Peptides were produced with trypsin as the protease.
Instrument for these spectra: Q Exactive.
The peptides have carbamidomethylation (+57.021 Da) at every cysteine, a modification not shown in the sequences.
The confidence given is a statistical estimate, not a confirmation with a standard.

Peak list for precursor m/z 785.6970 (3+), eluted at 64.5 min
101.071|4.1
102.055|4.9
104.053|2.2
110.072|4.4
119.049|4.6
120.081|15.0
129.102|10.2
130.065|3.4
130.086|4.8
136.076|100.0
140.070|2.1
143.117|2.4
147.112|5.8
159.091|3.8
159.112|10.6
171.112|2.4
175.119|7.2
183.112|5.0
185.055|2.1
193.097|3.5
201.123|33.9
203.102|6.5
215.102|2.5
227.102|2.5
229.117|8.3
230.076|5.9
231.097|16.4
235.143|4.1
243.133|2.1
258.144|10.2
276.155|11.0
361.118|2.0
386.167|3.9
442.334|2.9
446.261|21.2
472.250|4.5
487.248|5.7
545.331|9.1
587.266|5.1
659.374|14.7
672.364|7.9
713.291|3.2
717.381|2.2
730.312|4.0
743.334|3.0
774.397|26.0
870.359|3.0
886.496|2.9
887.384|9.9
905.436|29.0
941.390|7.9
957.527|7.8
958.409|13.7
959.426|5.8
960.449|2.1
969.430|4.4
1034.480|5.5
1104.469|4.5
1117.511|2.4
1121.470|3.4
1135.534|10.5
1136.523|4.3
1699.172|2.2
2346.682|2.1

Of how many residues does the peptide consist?
A total of 20 residues.

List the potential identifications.
DIDKDWNAYVTEMN(deam)NVGIEK
Certainty: probable, 95%

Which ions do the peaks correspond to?
102.055 [immonium E], 104.053 [immonium M], 129.102 [y1-H2O], 130.086 [y1-NH3], 136.076 [immonium Y], 143.117 [int GI-CO], 147.112 [y1], 159.091 [immonium W], 171.112 [int GI], 201.123 [a2], 203.102 [int TE-CO], 229.117 [b2], 230.076 [int N(deam)N], 231.097 [int TE], 243.133 [int IE], 258.144 [y2-H2O], 276.155 [y2], 361.118 [int MN(deam)N], 386.167 [int N(deam)NVG], 446.261 [y4], 545.331 [y5], 587.266 [b5], 659.374 [y6], 774.397 [y7], 870.359 [b7-NH3], 887.384 [b7], 905.436 [y8], 941.390 [b8-NH3], 1034.480 [y9], 1104.469 [b9-NH3], 1117.511 [y10-H2O], 1135.534 [y10]

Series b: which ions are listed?
b2, b5 and b7.

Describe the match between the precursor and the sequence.
We calculate m/z 785.6985, so the error is -1.9 ppm.